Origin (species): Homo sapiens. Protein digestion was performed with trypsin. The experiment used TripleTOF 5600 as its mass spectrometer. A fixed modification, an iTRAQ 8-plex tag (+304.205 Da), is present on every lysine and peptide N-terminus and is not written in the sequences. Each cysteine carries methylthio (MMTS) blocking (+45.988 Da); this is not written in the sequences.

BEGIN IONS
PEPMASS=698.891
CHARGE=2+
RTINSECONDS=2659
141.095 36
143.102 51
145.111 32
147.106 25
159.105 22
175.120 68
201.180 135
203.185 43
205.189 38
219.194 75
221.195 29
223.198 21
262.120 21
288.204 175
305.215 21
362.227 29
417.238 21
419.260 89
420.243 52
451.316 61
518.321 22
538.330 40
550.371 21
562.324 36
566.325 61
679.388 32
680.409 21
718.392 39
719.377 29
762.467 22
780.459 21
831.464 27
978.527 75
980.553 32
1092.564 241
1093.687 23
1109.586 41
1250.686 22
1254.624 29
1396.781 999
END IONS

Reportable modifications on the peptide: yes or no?
Modifications to report: none.

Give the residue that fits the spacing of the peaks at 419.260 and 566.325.
Observed difference: 147.065. Matching residue: phenylalanine (F). Residue mass: 147.068.

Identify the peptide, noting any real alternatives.
  NFITAEELR (prob. 99%)

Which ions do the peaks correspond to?
175.12 -> y1+, 288.20 -> y2+, 305.22 -> whole tag, 417.24 -> y3+, 419.26 -> b1+, 538.33 -> a2+, 566.33 -> b2+, 780.46 -> b4+, 831.46 -> y7+, 978.53 -> y8+, 980.55 -> b6+, 1092.56 -> b7-NH3+, 1109.59 -> b7+, 1396.78 -> p+